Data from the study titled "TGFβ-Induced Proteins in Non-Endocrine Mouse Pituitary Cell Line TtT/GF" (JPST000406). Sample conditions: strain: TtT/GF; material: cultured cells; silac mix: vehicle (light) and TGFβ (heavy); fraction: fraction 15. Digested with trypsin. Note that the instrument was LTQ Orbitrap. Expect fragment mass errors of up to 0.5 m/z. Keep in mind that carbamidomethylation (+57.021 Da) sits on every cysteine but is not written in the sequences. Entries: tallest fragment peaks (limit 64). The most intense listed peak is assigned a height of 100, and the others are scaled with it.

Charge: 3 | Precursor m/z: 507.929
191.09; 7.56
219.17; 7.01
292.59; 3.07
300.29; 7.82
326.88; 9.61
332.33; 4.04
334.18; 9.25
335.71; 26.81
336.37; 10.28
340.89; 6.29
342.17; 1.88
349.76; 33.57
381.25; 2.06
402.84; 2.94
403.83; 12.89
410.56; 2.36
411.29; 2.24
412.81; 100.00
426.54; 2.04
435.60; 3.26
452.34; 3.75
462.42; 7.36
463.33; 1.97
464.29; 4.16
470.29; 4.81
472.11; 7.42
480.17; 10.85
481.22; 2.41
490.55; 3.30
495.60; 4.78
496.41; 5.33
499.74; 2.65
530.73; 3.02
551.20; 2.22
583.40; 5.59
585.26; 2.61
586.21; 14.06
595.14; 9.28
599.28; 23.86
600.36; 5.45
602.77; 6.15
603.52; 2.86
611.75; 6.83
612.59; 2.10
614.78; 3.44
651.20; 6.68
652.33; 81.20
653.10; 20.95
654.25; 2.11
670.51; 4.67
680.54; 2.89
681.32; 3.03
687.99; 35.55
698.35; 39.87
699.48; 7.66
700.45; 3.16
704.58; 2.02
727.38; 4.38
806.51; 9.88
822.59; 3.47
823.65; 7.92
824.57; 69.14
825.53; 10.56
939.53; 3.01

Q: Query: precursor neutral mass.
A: Computed: 1520.765 Da. Method: (m/z − 1.00728) × 3.

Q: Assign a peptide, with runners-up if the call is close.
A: FADQHVPGSPFSVK[Label:13C(6)]
Estimated confidence: 99%
Alternatives: -

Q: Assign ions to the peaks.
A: y_5 (583.40), y_6 (670.51), y_6++ (335.71), y_7 (727.38), y_8 (824.57), y_8++ (412.81), y_11++ (595.14), y_12++ (652.33), y_13++ (687.99), b_2 (219.17), b_3 (334.18), b_5 (599.28), b_6 (698.35), b_6++ (349.76), b_9 (939.53), b_9++ (470.29), y_8-H2O (806.51), y_8-H2O++ (403.83), b_6-NH3 (681.32), y_11-H2O++ or y_11-NH3++ (586.21), b_5 13C (600.36), b_6 13C (699.48), y_8 13C (825.53)

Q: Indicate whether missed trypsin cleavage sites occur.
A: Zero.

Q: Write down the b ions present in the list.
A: b2, b3, b5, b6 and b9.